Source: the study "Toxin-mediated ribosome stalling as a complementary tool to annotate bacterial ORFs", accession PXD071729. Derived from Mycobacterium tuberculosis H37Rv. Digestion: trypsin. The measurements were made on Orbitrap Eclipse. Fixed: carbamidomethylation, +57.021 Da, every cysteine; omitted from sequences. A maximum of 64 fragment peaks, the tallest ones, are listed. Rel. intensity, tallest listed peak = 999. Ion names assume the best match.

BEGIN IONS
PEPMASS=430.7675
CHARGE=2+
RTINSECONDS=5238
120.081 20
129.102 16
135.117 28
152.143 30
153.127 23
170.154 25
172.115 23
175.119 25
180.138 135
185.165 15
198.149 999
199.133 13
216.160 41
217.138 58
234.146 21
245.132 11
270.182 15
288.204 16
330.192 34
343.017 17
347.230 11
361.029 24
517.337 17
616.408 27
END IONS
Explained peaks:
217.138  a2
616.408  y6
234.146  y2
517.337  y5
129.102  y1-18
347.230  y3
245.132  b2
ID: MLVGLLSK
Certainty: high
Chemical formula: C39H73N9O10S
Theoretical neutral mass: 859.5201 Da
Matched intensity: 10%
Bond coverage: 4 of 7
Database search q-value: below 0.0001
Source protein: Chaperone MoxR1 (moxR1, Q79FN7)
Protein's organism: Mycobacterium tuberculosis
Order not fixed by the main ion series: M1-L2, G4-L5, S7-K8